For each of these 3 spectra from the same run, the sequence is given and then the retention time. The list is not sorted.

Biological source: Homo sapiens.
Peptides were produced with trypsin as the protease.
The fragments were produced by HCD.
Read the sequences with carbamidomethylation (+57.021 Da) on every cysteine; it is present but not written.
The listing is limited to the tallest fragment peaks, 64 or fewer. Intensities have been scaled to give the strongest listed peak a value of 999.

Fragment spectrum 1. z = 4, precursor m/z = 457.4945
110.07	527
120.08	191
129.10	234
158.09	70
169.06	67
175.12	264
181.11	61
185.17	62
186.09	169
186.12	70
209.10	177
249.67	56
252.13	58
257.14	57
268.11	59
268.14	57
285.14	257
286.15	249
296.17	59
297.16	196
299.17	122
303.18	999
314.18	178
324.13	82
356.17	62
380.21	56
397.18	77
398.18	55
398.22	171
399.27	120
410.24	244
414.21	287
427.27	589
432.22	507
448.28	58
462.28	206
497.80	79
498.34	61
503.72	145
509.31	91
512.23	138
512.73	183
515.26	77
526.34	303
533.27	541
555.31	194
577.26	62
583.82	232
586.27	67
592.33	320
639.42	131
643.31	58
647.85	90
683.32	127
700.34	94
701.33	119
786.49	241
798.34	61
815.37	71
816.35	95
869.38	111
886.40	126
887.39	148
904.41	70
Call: KGQLVLFHADGQTEQR
ID confidence: almost certain, 99%
Competing matches: none
Ion assignments:
imm. H	110.07
imm. F	120.08
y1-NH3	158.09
y1	175.12
internal-HA-CO	181.11
internal-GQ	186.09
b2	186.12
internal-HA	209.10
internal-FH-CO	257.14
internal-FH	285.14
y2-NH3	286.15
b3-H2O	296.17
b3-NH3	297.16
internal-GQL	299.17
y2	303.18
b3	314.18
internal-HAD	324.13
internal-FHA	356.17
internal-LFH	398.22
a4	399.27
b4-NH3	410.24
y3-H2O	414.21
b4	427.27
y3	432.22
b8++	462.28
b9++	497.80
a5	498.34
b5-NH3	509.31
y9-H2O++	512.23
y9-NH3++	512.73
y4-H2O	515.26
b5	526.34
y4	533.27
b10++	555.31
b11++	583.82
b6	639.42
b12++	647.85
y6-H2O	700.34
y6-NH3	701.33
b7	786.49
y7-H2O	815.37
y7-NH3	816.35
y8-H2O	886.40
y8-NH3	887.39
y8	904.41
Elution time: 32.4 minutes

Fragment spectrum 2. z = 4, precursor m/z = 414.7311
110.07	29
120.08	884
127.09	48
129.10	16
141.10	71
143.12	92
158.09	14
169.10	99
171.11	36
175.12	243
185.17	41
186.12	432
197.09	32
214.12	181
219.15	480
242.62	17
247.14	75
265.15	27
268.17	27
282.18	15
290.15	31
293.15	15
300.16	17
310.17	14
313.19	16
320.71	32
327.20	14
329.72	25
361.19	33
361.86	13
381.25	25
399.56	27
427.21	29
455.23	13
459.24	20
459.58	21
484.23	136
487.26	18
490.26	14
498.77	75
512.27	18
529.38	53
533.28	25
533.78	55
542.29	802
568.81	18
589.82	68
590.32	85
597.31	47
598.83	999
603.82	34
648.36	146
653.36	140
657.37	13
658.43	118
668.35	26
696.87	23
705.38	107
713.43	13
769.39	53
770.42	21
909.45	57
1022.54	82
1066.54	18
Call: FVNVISARTAIGHDR
ID confidence: almost certain, 99%
Competing matches: none
Ion assignments:
imm. H	110.07
imm. F	120.08
internal-IG-CO	143.12
y1-NH3	158.09
internal-IG	171.11
y1	175.12
internal-VN-CO	186.12
internal-VN	214.12
a2	219.15
y4++	242.62
b2	247.14
y2	290.15
internal-VNV	313.19
internal-NVI	327.20
b3	361.19
y10+++	361.86
y11+++	399.56
y3	427.21
y4	484.23
y9-NH3++	490.26
y9++	498.77
y10-H2O++	533.28
y10-NH3++	533.78
y10++	542.29
y11-H2O++	589.82
y11-NH3++	590.32
y5	597.31
y11++	598.83
y12++	648.36
y6	668.35
y13-NH3++	696.87
y13++	705.38
y7	769.39
y10-NH3	1066.54
Elution time: 35.5 minutes

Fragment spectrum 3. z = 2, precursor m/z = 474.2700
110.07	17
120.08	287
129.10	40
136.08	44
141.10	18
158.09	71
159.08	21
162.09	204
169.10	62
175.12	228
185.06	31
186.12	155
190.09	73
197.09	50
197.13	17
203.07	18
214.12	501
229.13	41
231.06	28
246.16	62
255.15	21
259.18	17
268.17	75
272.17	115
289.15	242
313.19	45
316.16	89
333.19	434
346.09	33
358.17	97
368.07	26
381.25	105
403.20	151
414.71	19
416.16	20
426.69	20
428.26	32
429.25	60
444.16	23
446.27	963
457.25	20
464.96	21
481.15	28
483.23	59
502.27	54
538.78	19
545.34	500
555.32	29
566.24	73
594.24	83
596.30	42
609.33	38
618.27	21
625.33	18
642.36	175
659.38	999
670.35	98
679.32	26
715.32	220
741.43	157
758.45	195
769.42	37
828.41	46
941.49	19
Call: (ac)-FVNVISAR
ID confidence: almost certain, 99%
Competing matches: none
Ion assignments:
imm. F	120.08
y1-NH3	158.09
internal-SA	159.08
a1	162.09
y1	175.12
internal-VN-CO	186.12
b1	190.09
internal-VN	214.12
y2-NH3	229.13
y2	246.16
b2	289.15
internal-VNV	313.19
y3-NH3	316.16
y3	333.19
b3	403.20
y4-H2O	428.26
y4-NH3	429.25
y4	446.27
b4	502.27
y5	545.34
y6-NH3	642.36
y6	659.38
y7-NH3	741.43
y7	758.45
Elution time: 51.0 minutes